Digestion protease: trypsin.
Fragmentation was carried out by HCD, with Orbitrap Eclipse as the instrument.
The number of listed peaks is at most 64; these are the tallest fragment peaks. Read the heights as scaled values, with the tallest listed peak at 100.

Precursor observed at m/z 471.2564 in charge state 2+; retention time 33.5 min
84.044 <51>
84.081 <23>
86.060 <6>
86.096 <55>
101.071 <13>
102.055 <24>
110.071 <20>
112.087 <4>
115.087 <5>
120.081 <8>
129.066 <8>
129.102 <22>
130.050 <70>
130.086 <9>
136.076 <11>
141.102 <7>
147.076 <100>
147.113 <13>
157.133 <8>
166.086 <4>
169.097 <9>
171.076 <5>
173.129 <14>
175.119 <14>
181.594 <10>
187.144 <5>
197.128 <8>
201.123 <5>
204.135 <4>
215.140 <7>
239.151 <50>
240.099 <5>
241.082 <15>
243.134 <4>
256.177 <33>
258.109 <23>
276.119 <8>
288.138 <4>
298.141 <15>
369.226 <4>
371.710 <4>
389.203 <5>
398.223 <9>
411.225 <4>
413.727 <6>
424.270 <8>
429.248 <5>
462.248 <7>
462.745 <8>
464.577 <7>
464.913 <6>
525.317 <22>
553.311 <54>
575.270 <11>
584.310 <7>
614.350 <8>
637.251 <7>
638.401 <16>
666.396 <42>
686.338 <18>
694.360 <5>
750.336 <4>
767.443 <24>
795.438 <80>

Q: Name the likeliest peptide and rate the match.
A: VRPAELEQ, 98%

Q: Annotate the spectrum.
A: 84.044 (imm E-H2O), 86.096 (imm L/I), 101.071 (imm Q), 102.055 (imm E), 112.087 (imm R-NH3), 129.066 (y1-H2O), 130.050 (y1-NH3), 141.102 (internal PA-CO), 147.076 (y1), 169.097 (internal PA), 215.140 (internal EL-CO), 239.151 (b2-NH3), 243.134 (internal EL), 256.177 (b2), 258.109 (y2-H2O), 276.119 (y2), 298.141 (internal PAE), 389.203 (y3), 398.223 (b7++), 411.225 (internal PAEL), 424.270 (b4), 462.248 (p-H2O++), 462.745 (p-NH3++), 525.317 (a5), 553.311 (b5), 638.401 (a6), 666.396 (b6), 686.338 (y6), 767.443 (a7), 795.438 (b7)

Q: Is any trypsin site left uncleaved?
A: None were missed.

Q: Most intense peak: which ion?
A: The peak at m/z 147.076 is y1: the last residue (Q), charge 1+.

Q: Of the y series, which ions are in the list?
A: y1, y2, y3 and y6.

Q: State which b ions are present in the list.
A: b2, b4, b5, b6 and b7.